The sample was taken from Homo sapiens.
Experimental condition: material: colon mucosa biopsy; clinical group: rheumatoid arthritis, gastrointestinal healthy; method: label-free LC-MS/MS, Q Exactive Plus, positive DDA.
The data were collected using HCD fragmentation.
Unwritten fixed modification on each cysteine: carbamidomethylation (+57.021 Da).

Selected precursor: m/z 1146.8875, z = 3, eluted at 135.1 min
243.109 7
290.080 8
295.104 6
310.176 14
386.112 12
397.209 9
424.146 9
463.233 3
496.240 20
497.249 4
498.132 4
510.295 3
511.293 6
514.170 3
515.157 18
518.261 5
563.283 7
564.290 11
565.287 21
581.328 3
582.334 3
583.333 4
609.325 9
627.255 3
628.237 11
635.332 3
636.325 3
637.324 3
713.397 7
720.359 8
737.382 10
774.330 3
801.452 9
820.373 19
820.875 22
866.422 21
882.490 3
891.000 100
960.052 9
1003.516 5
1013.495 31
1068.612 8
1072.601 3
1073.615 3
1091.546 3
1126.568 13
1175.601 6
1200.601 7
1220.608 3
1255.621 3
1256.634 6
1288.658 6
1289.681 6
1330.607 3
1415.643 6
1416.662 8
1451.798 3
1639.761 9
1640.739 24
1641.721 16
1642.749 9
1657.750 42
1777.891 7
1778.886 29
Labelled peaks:
310.176: y(2)
496.240: y(4)
609.325: y(5)
737.382: y(6)
866.422: y(7)
1013.495: y(8)
1126.568: y(9)
1255.621: y(10)
1415.643: y(11)
1657.750: y(13)
720.359: y(6)-NH3
1640.739: y(13)-NH3
820.373: y(13)-H2O++
820.875: y(13)-NH3++
1003.516: b(17)-H2O++
518.261: internal-LFEQ
Sequence: DEFKPLVEEPQN(+0.98)LIKQNCELFEQLGEYK (outside chance, 30%) or DEFKPLVEEPQ(+0.98)NLIKQNCELFEQLGEYK (outside chance, 30%) or DEFKPLVEEPQNLIKQNCELFEQLGEYK picked at isotope +1 (outside chance, 15%) or DEFKPLVEEPQNLIKQN(+0.98)CELFEQLGEYK (outside chance, 10%) or another sequence or form (outside chance, 15%)
Species: Homo sapiens